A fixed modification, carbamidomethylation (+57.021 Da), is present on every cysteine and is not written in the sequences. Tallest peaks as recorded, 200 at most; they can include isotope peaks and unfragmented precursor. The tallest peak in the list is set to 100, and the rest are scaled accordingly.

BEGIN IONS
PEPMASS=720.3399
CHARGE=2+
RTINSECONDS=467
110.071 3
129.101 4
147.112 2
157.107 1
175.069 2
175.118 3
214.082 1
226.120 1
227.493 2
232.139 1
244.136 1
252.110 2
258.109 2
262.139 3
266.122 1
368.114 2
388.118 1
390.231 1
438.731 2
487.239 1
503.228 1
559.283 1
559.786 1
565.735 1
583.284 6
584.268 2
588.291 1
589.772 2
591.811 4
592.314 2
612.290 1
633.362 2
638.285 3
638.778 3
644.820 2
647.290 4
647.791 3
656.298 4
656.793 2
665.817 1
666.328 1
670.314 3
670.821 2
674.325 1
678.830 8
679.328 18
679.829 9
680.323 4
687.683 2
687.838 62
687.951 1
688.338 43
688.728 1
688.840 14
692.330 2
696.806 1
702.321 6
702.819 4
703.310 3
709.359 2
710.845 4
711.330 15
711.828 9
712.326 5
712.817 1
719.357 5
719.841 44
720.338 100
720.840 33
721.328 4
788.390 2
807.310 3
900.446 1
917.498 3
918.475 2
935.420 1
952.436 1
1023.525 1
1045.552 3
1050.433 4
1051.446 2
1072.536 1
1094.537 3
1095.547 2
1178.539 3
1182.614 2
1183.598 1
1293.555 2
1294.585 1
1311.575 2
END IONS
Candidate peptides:
* SSGNPLNDKDKDK with a sodium ion in place of a proton (+21.982 Da) (unlocalised) (confidence 90%)
Source protein: Basigin (BSG, A0AAA9SSZ2)
Precursor neutral mass: 1438.665 Da
Fragment ions: y1 (147.112) | y2 (262.139) | y3 (390.231) | y5 (633.362) | y9 (1094.537) | b2 (175.069) | b7 (670.314) | b8 (807.310) | b9 (935.420) | b10 (1050.433) | b11 (1178.539) | b11++ (589.772) | b12 (1293.555) | b12++ (647.290) | y1-H2O (129.101) | y4-H2O (487.239) | b3-H2O (214.082) | b12-H2O++ (638.285) | b12-NH3++ (638.778) | p-H2O++ (711.330) | p++ (720.338) | b12++ iso1 (647.791) | p-H2O++ iso1 (711.828) | p-H2O++ iso2 (712.326) | p++ iso1 (720.840) | y9 iso1 (1095.547)

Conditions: The sample was taken from Bos taurus. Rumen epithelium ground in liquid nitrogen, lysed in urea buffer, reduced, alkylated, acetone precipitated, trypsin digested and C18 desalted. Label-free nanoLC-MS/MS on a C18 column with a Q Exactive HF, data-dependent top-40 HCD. enzyme=trypsin. Fragmentation: HCD; instrument: Q Exactive HF.